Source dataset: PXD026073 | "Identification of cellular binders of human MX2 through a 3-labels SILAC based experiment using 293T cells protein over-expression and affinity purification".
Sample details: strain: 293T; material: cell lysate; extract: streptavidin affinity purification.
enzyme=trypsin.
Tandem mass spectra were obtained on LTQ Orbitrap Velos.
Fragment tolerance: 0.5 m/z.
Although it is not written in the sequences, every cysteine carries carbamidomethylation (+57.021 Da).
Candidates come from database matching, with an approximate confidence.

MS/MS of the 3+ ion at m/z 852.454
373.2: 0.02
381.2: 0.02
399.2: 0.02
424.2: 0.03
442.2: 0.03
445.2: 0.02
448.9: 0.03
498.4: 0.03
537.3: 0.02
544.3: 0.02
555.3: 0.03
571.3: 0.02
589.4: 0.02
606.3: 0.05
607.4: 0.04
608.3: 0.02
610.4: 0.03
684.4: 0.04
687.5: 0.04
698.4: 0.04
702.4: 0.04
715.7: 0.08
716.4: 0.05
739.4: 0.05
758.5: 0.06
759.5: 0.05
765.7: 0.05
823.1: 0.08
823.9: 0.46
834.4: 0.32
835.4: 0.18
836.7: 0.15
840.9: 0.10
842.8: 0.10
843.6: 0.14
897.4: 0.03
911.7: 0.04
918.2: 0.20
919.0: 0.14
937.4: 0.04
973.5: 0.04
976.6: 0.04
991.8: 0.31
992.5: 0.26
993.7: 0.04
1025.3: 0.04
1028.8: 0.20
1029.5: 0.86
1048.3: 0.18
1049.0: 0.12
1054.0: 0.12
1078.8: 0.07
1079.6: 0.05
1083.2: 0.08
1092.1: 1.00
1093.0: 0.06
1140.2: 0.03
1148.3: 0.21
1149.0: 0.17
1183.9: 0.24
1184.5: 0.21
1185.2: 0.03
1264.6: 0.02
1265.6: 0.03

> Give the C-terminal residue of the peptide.
K, that is, lysine.

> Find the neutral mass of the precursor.
Computed: 2554.340 Da. Method: (m/z − 1.00728) × 3.

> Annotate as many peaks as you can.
[(373.2, "b4"), (498.4, "y4"), (555.3, "b6-H2O"), (702.4, "b7-H2O"), (758.5, "y6"), (823.9, "y21^3+"), (836.7, "y14^2+"), (842.8, "b15^2+"), (991.8, "y16^2+"), (1029.5, "b18^2+"), (1048.3, "y17^2+"), (1092.1, "y18^2+"), (1149.0, "y19^2+"), (1184.5, "y20^2+")]

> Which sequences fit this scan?
1) STAISLFYELSENDLNFIK(+4.03)QSK(+4.03) (99%)

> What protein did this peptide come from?
Elongation factor 2 (EEF2, P13639), residues 72 to 93.

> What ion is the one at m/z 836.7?
That peak, m/z 836.7, is y14^2+: the last 14 residues (ELSENDLNFIKQSK), charge 2+.

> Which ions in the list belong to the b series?
b4, b15 and b18.

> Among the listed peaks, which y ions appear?
y4, y6, y14, y16, y17, y18, y19, y20 and y21.